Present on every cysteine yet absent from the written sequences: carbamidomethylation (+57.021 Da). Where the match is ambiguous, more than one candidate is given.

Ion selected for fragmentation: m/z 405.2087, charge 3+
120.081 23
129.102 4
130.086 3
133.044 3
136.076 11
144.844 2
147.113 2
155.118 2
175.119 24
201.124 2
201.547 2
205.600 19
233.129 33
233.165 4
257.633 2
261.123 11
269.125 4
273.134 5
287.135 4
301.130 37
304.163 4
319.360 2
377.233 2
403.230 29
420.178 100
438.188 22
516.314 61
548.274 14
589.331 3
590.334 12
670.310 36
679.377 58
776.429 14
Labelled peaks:
175.119: y1 +R
304.163: y2 +E
403.230: y3 +V
516.314: y4 +I
679.377: y5 +Y
776.429: y6 +P
301.130: b2 +HY
438.188: b3 +H
287.135: y2-NH3
420.178: b3-H2O
273.134: a2
233.129: int PY-CO
261.123: int PY
136.076: immonium Y
Assignment: HYHPYIVER
Assignment confidence: 0.99
Share of listed intensity explained: 74% | Backbone bonds with an ion: 7 of 8 | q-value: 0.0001 | Order not shown by the fragments: H1-Y2

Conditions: Organisms in this study: Spodoptera frugiperda and Trichoplusia ni. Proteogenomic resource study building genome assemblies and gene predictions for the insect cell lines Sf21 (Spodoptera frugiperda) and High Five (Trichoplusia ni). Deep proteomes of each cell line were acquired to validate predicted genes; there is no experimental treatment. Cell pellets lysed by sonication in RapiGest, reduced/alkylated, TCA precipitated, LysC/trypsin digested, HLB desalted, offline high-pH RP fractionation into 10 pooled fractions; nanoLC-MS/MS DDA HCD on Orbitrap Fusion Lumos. Sample conditions: strain: High Five; material: cells; extract: tryptic peptides, high pH reversed-phase prefractionated; method: MaxQuant Andromeda peak list, HCD FTMS. Peptides were generated by digestion with trypsin. Where isotope peaks gave a fragment's charge, it was converted to its singly charged m/z.